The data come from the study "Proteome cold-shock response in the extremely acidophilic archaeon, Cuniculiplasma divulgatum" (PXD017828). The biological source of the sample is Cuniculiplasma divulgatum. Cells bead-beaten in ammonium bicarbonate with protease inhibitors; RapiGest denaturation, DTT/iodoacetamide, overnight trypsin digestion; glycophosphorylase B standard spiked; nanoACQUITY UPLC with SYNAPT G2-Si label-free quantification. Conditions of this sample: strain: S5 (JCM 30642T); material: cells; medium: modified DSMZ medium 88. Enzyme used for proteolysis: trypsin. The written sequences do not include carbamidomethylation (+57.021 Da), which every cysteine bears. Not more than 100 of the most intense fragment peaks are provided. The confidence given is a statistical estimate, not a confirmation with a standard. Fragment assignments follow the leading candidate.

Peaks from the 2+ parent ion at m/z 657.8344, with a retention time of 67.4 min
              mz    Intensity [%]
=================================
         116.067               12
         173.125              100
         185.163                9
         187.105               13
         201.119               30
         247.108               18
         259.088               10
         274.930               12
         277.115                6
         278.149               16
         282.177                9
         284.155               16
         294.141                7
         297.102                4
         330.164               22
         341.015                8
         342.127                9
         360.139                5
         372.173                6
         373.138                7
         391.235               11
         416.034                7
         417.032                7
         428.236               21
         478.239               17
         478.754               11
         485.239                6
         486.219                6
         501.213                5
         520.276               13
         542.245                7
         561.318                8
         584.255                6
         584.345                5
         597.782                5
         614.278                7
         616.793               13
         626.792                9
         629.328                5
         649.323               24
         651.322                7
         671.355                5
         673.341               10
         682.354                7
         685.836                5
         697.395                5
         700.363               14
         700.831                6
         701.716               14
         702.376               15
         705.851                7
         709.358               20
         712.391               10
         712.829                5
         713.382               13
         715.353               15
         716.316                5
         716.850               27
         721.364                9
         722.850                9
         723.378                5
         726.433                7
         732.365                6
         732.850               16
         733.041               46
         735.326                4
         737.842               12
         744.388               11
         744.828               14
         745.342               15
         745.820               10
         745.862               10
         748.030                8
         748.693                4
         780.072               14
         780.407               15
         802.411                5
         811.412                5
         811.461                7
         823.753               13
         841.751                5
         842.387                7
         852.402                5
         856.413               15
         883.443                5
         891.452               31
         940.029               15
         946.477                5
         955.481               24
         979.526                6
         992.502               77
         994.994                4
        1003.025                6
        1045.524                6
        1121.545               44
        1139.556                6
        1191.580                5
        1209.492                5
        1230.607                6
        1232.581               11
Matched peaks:
247.108 y2 +MP
485.239 b4
614.278 b5 +E
856.413 b7 +IE
955.481 b8 +V
709.358 b6-H2O
649.323 precursor-NH3++
Suggested sequence: LQNEEIEVLMP, very likely, 90%
Theoretical neutral mass: 1313.6537 Da
Precursor mass error: +0.4 ppm
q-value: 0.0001
From protein: Large ribosomal subunit protein eL31 (rpl31e, A0A1N5WUC9)
Protein positions: 79-89
Organism: Cuniculiplasma divulgatum